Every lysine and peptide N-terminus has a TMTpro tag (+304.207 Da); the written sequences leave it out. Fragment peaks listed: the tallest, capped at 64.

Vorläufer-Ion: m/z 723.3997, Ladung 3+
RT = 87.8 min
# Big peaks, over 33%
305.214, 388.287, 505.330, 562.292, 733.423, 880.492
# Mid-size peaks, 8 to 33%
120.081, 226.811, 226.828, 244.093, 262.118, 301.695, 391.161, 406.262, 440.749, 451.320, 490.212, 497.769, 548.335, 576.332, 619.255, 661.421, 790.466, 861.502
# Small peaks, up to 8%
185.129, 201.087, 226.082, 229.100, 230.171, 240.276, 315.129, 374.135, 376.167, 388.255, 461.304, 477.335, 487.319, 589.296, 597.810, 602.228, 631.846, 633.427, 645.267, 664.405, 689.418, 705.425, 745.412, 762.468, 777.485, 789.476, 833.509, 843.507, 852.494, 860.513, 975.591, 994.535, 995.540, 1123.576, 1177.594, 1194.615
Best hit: TVPMFNEALAELN[Ammonia-loss]K
Match confidence: likely
Measured neutral mass: 2167.177 Da
Matched peaks: 120.08 imm F, 185.13 int. AL, 201.09 int. EA, 226.08 int. NE-H2O, 229.10 int. PM, 244.09 int. NE, 262.12 int. FN, 305.21 tag ion, 315.13 int. NEA, 376.17 int. PMF, 391.16 int. FNE, 406.26 b1+, 451.32 y1+, 477.34 a2+, 487.32 b2-H2O+, 490.21 int. PMFN, 505.33 b2+, 548.34 y2+, 619.26 int. PMFNE, 661.42 y3+, 705.43 a4+, 733.42 b4+, 790.47 y4+, 852.49 a5+, 861.50 y5+, 880.49 b5+, 994.54 b6+, 995.54 b6+ M+1, 1123.58 b7+, 1177.59 b8-NH3+, 1194.62 b8+

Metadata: Proteins were digested with trypsin. Data were collected on Orbitrap Fusion Lumos.